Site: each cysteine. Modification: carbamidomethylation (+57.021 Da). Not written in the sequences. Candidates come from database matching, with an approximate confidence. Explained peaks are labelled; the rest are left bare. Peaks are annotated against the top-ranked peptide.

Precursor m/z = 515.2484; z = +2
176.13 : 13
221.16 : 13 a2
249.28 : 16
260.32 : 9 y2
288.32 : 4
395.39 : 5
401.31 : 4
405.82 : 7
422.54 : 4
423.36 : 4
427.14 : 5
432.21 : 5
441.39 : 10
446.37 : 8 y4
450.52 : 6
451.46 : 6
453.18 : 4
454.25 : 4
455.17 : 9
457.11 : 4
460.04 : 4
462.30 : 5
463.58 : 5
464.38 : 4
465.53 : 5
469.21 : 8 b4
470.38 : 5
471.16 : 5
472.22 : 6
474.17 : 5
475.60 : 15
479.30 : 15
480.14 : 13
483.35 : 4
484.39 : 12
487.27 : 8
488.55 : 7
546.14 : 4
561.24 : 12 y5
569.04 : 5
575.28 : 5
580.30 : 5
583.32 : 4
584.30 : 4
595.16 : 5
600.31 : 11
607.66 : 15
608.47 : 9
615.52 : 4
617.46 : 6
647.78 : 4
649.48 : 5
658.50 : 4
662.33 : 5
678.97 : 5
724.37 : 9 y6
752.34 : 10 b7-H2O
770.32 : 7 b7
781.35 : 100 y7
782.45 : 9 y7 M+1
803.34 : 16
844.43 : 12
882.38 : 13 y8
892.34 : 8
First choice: FTGYDADLK, probability 0.99
Precursor error: +0.7 ppm | Explained intensity: 35% | Bonds covered: 6 of 8 | From protein: GH11113p (Galk, Q95U34) | Position in protein: 105-113 | Measured neutral mass: 1028.482 Da | Residues the ladder does not order: A6-D7, L8-K9

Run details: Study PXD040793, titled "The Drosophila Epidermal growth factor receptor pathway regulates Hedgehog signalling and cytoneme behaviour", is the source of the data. Taxonomy: Drosophila melanogaster. The sample: material: whole larvae; genotype: act-Gal4, Gal80ts > UAS-Ihog-RFP; treatment: RFP-Trap pull-down of Ihog-RFP; time: 18 h transgene expression; extract: RFP-Trap immunoprecipitate. Enzyme: trypsin. Tandem mass spectra were obtained on LTQ Orbitrap Velos by means of CID fragmentation. The fragment scans are low resolution (about ±0.5 m/z).